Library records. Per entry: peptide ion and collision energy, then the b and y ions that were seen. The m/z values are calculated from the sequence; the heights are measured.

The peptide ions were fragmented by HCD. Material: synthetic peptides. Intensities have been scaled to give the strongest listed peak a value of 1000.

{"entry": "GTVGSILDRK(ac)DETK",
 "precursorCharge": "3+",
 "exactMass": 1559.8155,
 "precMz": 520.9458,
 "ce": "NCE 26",
 "x": [159.08,248.16,515.28,523.78,580.32,623.84,652.35,701.88],
 "ab": [60,30,60,50,50,150,1000,640],
 "ion": ["b2+","y2+","b6+","y8++","y9++","y10++","y11++","y12++"]}

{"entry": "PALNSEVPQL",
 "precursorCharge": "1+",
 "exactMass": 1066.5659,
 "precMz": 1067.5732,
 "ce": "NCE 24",
 "x": [282.18,357.21,396.22,456.28,483.26,612.30,711.37,808.42,936.48],
 "ab": [10,70,40,30,20,150,1000,20,40],
 "ion": ["b3+","y3+","b4+","y4+","b5+","b6+","b7+","b8+","b9+"]}

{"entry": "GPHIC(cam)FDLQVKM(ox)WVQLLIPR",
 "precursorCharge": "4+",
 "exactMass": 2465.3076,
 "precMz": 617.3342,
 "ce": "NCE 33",
 "x": [155.08,175.12,272.17,292.14,385.26,405.22,414.18,470.72,498.34,611.42,721.85,739.48,814.89,827.35,864.42,928.45,940.43,1068.49,1167.56,1295.66],
 "ab": [33,167,450,117,300,100,133,100,700,833,133,1000,183,217,133,33,167,167,233,50],
 "ion": ["b2+","y1+","y2+","b3+","y3+","b4+","b7++","b8++","y4+","y5+","b12++","y6+","b13++","b7+","b14++","b15++","b8+","b9+","b10+","b11+"]}

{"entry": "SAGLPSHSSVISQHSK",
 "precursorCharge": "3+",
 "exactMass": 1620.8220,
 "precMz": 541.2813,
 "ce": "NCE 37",
 "x": [147.11,159.08,216.10,234.14,329.18,350.19,371.20,499.26,555.29,586.29,598.80,647.33,650.33,699.38,703.87,732.38,738.37,767.90,798.45,885.48,923.46,972.51,1109.57,1196.60,1293.65],
 "ab": [130,800,1000,220,70,20,370,80,450,480,190,810,30,320,30,140,30,40,130,300,110,570,120,90,50],
 "ion": ["y1+","b2+","b3+","y2+","b4+","y6++","y3+","y4+","y10++","y5+","y11++","y12++","b7+","y6+","y13++","y14++","b15++","y15++","y7+","y8+","b10+","y9+","y10+","y11+","y12+"]}

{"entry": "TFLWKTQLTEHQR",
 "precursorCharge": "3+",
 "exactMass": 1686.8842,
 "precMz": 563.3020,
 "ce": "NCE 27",
 "x": [175.12,220.62,249.12,303.18,335.67,362.21,392.21,440.24,506.76,548.29,569.28,570.81,663.85,670.33,693.36,720.39,783.41,793.93,905.49,911.47,1012.52,1140.61],
 "ab": [20,20,360,30,30,60,20,80,60,20,70,250,520,120,10,1000,60,70,10,40,100,20],
 "ion": ["y1+","y3++","b2+","y2+","y5++","b3+","y6++","y3+","y8++","b4+","y4+","y9++","y10++","y5+","b11++","y11++","y6+","y12++","b7+","y7+","y8+","y9+"]}

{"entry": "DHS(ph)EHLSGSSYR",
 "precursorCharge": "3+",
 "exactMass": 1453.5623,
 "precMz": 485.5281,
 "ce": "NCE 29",
 "x": [175.12,253.09,338.18,343.60,385.20,400.14,420.09,425.21,443.66,453.73,512.25,518.25,549.13,569.27,601.75,656.30,686.19,769.38],
 "ab": [50,160,20,300,30,70,10,40,40,30,70,20,40,370,20,1000,170,190],
 "ion": ["y1+","b2+","y2+","b5++","y7++","b6++","b3+","y3+","b7++","y8++","y4+","y9++","b4+","y5+","y10++","y6+","b5+","y7+"]}

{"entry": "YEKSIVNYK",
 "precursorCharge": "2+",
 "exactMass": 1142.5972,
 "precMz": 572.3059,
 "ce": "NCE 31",
 "x": [147.11,293.11,310.18,424.22,426.25,490.77,508.24,523.29,621.32,636.37,720.39,723.40,834.44,851.50,980.54,997.50],
 "ab": [550,410,170,260,690,240,90,360,60,230,120,1000,140,840,170,90],
 "ion": ["y1+","b2+","y2+","y3+","y7++","y8++","b4+","y4+","b5+","y5+","b6+","y6+","b7+","y7+","y8+","b8+"]}

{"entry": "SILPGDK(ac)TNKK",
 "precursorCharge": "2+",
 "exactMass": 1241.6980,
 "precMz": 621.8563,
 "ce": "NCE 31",
 "x": [147.11,201.12,314.21,389.25,416.73,465.26,490.30,521.80,660.40,775.43,832.45,929.51,1042.59],
 "ab": [30,440,60,10,10,1000,20,260,40,30,90,800,90],
 "ion": ["y1+","b2+","b3+","y3+","y7++","y8++","y4+","y9++","y5+","y6+","y7+","y8+","y9+"]}

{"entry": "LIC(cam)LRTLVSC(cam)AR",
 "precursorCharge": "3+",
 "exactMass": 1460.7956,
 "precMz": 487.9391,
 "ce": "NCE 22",
 "x": [227.18,379.22,387.21,435.77,481.76,493.22,538.31,592.29,618.32,674.86],
 "ab": [90,10,20,20,20,60,70,50,1000,130],
 "ion": ["b2+","b6++","b3+","b7++","y8++","y4+","y9++","y5+","y10++","y11++"]}

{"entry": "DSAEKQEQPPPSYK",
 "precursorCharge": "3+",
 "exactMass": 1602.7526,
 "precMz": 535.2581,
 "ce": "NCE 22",
 "x": [203.07,274.10,344.69,394.67,458.70,494.26,507.23,531.24,591.31,601.31,659.30,665.84,688.37,701.35,744.87,788.34,816.43,916.40],
 "ab": [250,40,620,110,330,50,40,10,190,100,50,240,1000,590,10,140,20,160],
 "ion": ["b2+","b3+","y6++","b7++","b8++","y4+","b9++","b5+","y5+","y10++","b6+","y11++","y6+","y12++","y13++","b7+","y7+","b8+"]}

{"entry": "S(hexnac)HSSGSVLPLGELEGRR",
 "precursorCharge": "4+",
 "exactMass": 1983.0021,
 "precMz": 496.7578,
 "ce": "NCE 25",
 "x": [490.61,513.79,565.30,570.33,619.86,663.38,691.89,735.41,778.92],
 "ab": [30,180,120,20,10,10,60,290,1000],
 "ion": ["y14+++","y9++","y16+++","y10++","y11++","y12++","y13++","y14++","y15++"]}

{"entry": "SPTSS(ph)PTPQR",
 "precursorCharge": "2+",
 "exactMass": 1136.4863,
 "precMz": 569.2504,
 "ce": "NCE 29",
 "x": [175.12,185.09,286.14,400.23,501.28,525.73,598.33,765.33,852.36,953.41],
 "ab": [130,400,220,490,70,610,1000,250,310,290],
 "ion": ["y1+","b2+","b3+","y3+","y4+","y9++","y5+","y6+","y7+","y8+"]}

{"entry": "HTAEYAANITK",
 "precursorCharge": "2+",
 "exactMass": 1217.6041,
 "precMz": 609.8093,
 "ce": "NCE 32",
 "x": [147.11,239.11,248.16,310.15,439.19,546.32,602.26,673.29,744.33,780.43,858.37,909.47,971.46,980.50,1081.55],
 "ab": [150,1000,110,70,140,50,100,120,180,40,130,60,110,210,170],
 "ion": ["y1+","b2+","y2+","b3+","b4+","y5+","b5+","b6+","b7+","y7+","b8+","y8+","b9+","y9+","y10+"]}